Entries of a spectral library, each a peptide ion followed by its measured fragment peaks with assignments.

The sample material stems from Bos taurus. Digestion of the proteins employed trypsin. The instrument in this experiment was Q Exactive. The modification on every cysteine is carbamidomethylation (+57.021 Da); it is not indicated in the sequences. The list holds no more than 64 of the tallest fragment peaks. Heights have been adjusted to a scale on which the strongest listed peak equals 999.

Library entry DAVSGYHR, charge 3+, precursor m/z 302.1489
110.072 (126) "Imm-H"
113.072 (26)
114.056 (34)
117.067 (79) "int. SG-CO"
124.040 (38)
129.103 (133)
131.374 (19)
136.076 (291) "Imm-Y"
141.066 (169)
142.051 (37)
143.119 (217) "int. AV-CO"
145.062 (43) "int. SG"
156.077 (76)
156.593 (22) "y2++"
157.098 (145)
157.134 (33)
159.077 (999) "a2"
159.114 (149) "int. VS-CO"
171.114 (33) "int. AV"
175.120 (322) "y1"
185.093 (21)
187.072 (290) "b2"
187.108 (78) "int. VS"
189.044 (82)
193.000 (20)
193.098 (35)
207.033 (41)
207.055 (176)
209.051 (568)
209.104 (32)
211.010 (131)
223.109 (141)
238.126 (32) "y3++"
239.136 (20)
240.135 (80)
244.167 (31)
251.104 (20)
258.625 (295)
266.636 (172) "y4++"
268.130 (24) "b3-H2O"
284.010 (23)
290.147 (25)
290.803 (20)
310.152 (641) "y5++"
312.179 (334) "y2"
322.189 (37)
352.225 (20)
359.687 (75) "y6++"
366.179 (77)
401.181 (26)
416.263 (23)
419.190 (223)
445.185 (25) "int. SGYH"
475.242 (189) "y3"
484.075 (20)
516.244 (110)
532.265 (461) "y4"
601.286 (32) "y5-H2O"
619.297 (925) "y5"
660.933 (21)
721.023 (28)
721.058 (22)
1011.636 (21)
1024.096 (19)
Match confidence: 99%

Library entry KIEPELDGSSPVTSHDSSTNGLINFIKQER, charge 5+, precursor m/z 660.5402
129.103 (210)
155.071 (244)
169.134 (129)
175.120 (146) "y1"
187.145 (341)
197.129 (141)
227.104 (138)
229.120 (128)
255.147 (148)
302.310 (463)
353.222 (157) "b3-H2O"
366.230 (128)
371.231 (413) "b3"
434.772 (147)
439.607 (152)
447.780 (658)
455.216 (203) "int. PELD"
467.760 (136) "y7++"
476.631 (266)
476.964 (331)
490.306 (524)
490.978 (208)
498.980 (125)
520.994 (151)
522.325 (161)
526.997 (482)
527.332 (523)
560.318 (162) "y4"
561.543 (134)
561.794 (215)
562.044 (150)
597.327 (727) "b5"
612.050 (121)
612.720 (133)
618.895 (218)
634.398 (486)
640.063 (197)
640.401 (939)
648.403 (157)
651.408 (344)
652.415 (999)
654.077 (307)
654.405 (845)
673.401 (166) "y5"
683.015 (151) "y18+++"
683.349 (221) "y18+++ M+1"
710.410 (225) "b6"
748.388 (962) "y20+++"
777.398 (263) "y21+++"
803.934 (122) "y14++"
820.470 (138) "y6"
825.409 (142) "y23+++"
861.446 (127) "y15++"
863.759 (131) "y24+++"
882.461 (146) "b8"
884.951 (681)
889.496 (261)
929.978 (141) "y16++"
934.515 (364) "y7"
951.482 (198) "b9-H2O"
973.996 (131)
1024.018 (172) "y18++"
1047.597 (167) "y8"
1122.586 (123)
Match confidence: 99%

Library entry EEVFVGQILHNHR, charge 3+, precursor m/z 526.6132
101.072 (79) "Imm-Q"
102.056 (143) "a1"
110.072 (195) "Imm-H"
120.081 (999) "Imm-F"
129.067 (66)
129.103 (179)
136.076 (341)
147.114 (53)
157.134 (143)
159.092 (47)
166.087 (127)
167.082 (50)
169.061 (43)
175.120 (293) "y1"
183.114 (97)
183.150 (54)
185.166 (250)
186.088 (243) "int. GQ"
195.077 (90)
197.129 (43)
201.124 (51)
202.430 (41)
202.438 (81)
202.443 (44)
211.145 (48)
212.104 (52)
213.088 (107)
213.161 (94)
219.150 (399) "int. VF-CO"
221.129 (96)
227.103 (41)
231.099 (289) "a2"
241.083 (165) "b2-H2O"
244.167 (47)
247.145 (257) "int. VF"
251.151 (50) "int. LH"
253.119 (48)
259.094 (279) "b2"
282.145 (47) "y4++"
285.157 (134) "int. VGQ"
288.204 (192)
299.172 (99) "int. GQI"
302.309 (95)
312.156 (83)
312.179 (71) "y2"
325.189 (44)
338.686 (49) "y5++"
340.152 (153) "b3-H2O"
413.277 (50)
426.222 (172) "y3"
433.258 (85)
487.769 (300) "y8++"
500.286 (97)
537.303 (121) "y9++"
537.805 (129) "y9++ M+1"
563.282 (333) "y4"
610.838 (92) "y10++"
676.366 (406) "y5"
789.450 (207) "y6"
842.407 (122)
915.476 (54)
957.503 (43) "y8-NH3"
974.531 (266) "y8"
1073.599 (59) "y9"
Match confidence: 99%